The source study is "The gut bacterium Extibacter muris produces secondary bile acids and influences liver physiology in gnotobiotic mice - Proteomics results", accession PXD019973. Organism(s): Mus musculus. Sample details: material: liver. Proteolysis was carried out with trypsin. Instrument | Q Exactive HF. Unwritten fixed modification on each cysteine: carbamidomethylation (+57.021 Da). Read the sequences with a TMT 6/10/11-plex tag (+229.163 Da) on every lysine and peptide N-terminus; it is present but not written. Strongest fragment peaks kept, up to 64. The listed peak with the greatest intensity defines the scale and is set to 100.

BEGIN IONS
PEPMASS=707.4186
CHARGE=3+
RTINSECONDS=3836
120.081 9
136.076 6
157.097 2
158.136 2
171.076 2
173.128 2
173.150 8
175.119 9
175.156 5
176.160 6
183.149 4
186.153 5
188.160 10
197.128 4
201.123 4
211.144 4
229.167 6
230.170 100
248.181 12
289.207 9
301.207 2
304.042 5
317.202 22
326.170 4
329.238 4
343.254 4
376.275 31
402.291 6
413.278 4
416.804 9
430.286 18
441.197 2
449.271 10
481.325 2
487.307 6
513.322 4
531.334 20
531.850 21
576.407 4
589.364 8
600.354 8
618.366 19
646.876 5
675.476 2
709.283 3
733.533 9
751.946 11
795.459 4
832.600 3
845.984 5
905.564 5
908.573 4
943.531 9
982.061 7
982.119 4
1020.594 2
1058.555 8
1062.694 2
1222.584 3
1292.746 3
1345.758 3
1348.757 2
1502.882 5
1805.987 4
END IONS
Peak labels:
| m/z | ion |
|---|---|
| 376.275 | y1 |
| 733.533 | y2 |
| 832.600 | y3 |
| 416.804 | y3++ |
| 481.325 | y4++ |
| 1062.694 | y5 |
| 531.850 | y5++ |
| 589.364 | y6++ |
| 1292.746 | y7 |
| 646.876 | y7++ |
| 1502.882 | y9 |
| 751.946 | y9++ |
| 795.459 | y10++ |
| 845.984 | y11++ |
| 317.202 | b1 |
| 430.286 | b2 |
| 531.334 | b3 |
| 618.366 | b4 |
| 943.531 | b7 |
| 1058.555 | b8 |
| 513.322 | b3-H2O |
| 600.354 | b4-H2O |
| 289.207 | a1 |
| 402.291 | a2 |
| 183.149 | int(PL-CO) |
| 211.144 | int(PL) |
| 326.170 | int(PLD) |
| 441.197 | int(PLDD) |
| 230.170 | whole tag |
What it could be:
  SLTSPLDDTEVKK (confidence 0.99)
Mods: only the fixed ones
Calculated mass: 2119.2345 Da
Mass error: -0.2 ppm
Bond coverage: 11 of 12
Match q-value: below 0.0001
Protein: Vesicle-associated membrane protein-associated protein B (Vapb, Q9QY76)
Protein positions: 156-168
Stretches of unproven order: P5-L6